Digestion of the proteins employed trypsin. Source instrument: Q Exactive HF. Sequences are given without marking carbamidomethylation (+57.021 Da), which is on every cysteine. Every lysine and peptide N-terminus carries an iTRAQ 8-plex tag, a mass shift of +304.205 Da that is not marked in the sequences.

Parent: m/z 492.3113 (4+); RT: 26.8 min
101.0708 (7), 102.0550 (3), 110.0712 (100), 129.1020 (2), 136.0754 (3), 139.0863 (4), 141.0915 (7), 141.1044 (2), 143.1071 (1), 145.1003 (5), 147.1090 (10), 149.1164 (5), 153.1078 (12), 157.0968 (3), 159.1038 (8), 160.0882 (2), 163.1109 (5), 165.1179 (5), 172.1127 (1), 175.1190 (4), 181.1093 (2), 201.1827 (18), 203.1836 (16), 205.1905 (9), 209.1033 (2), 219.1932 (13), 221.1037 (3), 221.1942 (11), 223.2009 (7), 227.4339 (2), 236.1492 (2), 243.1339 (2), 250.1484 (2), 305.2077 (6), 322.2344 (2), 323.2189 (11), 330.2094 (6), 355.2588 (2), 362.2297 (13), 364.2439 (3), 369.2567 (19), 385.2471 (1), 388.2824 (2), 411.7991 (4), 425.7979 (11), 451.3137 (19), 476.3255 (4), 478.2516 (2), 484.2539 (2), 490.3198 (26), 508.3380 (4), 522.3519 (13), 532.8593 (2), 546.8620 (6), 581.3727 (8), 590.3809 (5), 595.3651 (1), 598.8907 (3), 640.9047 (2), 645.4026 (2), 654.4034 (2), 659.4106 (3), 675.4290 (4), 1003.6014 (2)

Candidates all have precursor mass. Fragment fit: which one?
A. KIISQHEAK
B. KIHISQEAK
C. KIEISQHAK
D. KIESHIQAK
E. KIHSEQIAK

Choice C (KIEISQHAK).

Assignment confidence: very high
Fragment annotation: 101.0708 [imm. Q], 102.0550 [imm. E], 110.0712 [imm. H], 209.1033 [int. HA], 243.1339 [int. IE], 305.2077 [intact tag], 330.2094 [y3++], 369.2567 [b1++], 425.7979 [b2++], 451.3137 [y1], 490.3198 [b3++], 522.3519 [y2], 546.8620 [b4++], 581.3727 [b5-H2O++], 590.3809 [b5++], 645.4026 [b6-H2O++], 654.4034 [b6++], 659.4106 [y3]